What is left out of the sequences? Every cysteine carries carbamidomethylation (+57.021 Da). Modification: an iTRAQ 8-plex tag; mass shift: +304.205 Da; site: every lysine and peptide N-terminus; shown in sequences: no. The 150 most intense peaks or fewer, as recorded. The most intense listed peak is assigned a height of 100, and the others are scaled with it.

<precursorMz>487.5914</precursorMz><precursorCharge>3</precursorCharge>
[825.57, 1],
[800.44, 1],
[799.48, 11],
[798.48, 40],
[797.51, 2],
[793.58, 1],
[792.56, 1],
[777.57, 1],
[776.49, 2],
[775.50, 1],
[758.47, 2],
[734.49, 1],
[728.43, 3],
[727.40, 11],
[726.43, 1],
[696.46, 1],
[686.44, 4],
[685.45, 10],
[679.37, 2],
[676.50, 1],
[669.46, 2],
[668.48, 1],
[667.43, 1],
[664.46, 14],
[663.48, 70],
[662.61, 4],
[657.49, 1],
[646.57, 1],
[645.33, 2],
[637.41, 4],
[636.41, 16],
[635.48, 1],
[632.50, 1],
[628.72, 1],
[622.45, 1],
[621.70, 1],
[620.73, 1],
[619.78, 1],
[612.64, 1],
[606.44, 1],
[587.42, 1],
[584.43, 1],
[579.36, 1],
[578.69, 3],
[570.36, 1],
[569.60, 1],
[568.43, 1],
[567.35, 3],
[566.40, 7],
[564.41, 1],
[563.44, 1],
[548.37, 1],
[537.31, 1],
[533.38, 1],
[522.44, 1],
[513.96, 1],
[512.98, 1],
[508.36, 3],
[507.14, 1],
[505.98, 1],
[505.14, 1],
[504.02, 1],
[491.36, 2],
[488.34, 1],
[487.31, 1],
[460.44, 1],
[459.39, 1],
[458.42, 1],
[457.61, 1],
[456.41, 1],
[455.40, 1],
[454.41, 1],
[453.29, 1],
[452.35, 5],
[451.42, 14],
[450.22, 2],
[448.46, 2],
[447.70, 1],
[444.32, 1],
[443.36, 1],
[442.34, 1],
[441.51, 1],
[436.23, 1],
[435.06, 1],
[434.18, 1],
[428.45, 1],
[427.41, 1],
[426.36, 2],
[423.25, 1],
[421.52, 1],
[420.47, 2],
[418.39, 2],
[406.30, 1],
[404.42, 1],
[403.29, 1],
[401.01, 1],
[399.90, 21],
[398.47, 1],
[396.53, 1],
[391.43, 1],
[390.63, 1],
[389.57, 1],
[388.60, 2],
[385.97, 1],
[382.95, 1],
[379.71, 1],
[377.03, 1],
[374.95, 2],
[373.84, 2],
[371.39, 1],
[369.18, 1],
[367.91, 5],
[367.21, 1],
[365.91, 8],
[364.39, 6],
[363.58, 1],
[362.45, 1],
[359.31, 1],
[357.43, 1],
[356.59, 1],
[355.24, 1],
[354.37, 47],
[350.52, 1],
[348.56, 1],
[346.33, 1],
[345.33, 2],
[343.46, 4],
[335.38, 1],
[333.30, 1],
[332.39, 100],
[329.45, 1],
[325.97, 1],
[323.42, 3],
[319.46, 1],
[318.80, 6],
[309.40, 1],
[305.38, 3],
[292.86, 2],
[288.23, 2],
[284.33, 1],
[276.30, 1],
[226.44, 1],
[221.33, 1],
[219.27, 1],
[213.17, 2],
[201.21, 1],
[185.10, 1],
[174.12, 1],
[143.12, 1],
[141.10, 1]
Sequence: FDCAPDK [near certain]
Modifications: only the fixed ones
Chemical formula: C50[13C]14H101N15[15N]2O19S
Error: -4.6 ppm
Explained intensity: 55%
Measured neutral mass: 1459.752 Da
Peak assignments:
332.39  y3 2+
367.91  y4 2+
399.90  b4 2+
451.42  y1
452.35  b1
453.29  b1 isotope
566.40  y2
663.48  y3
664.46  y3 isotope
727.40  b3
728.43  b3 isotope
798.48  b4
799.48  b4 isotope

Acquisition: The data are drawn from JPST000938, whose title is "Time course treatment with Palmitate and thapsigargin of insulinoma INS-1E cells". Organism of origin: Rattus rattus. The proteins underwent trypsin digestion. Tandem mass spectra were obtained on LTQ Orbitrap Velos by means of CID fragmentation. Low-resolution MS/MS; allow 0.5 m/z on fragment masses.